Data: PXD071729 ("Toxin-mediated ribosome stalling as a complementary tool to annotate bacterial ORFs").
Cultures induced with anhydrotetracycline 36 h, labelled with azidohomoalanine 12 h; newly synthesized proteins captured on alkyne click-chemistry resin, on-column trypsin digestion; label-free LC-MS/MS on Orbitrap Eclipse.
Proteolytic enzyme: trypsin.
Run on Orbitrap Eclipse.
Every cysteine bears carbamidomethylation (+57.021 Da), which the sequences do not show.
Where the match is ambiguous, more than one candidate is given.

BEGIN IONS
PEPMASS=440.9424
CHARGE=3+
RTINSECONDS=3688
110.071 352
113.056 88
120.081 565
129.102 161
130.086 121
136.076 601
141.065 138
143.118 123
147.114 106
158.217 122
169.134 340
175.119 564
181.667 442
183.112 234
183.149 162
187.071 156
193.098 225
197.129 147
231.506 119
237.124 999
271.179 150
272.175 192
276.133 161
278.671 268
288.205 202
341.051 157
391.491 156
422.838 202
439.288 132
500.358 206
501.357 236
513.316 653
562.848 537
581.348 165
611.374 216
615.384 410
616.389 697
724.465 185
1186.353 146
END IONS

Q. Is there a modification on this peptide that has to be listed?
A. No.

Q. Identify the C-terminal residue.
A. Arginine (R)

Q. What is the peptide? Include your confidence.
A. VPVTVQVGRPLR
Posterior probability: 0.99
Close rivals: none found

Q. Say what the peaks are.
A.
| m/z | ion |
|---|---|
| 169.134 | a2 |
| 175.119 | y1 |
| 197.129 | b2 |
| 271.179 | y4++ |
| 288.205 | y2 |
| 513.316 | y9++ |
| 562.848 | y10++ |
| 581.348 | y5-NH3 |
| 611.374 | y11++ |

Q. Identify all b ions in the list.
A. b2.

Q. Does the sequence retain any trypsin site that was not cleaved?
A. None.

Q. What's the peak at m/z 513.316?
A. You are looking at y9++ at m/z 513.316, which corresponds to the last 9 residues (TVQVGRPLR), charge 2+.

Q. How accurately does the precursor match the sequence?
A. m/z (calc) = 440.9419; error = +1.2 ppm.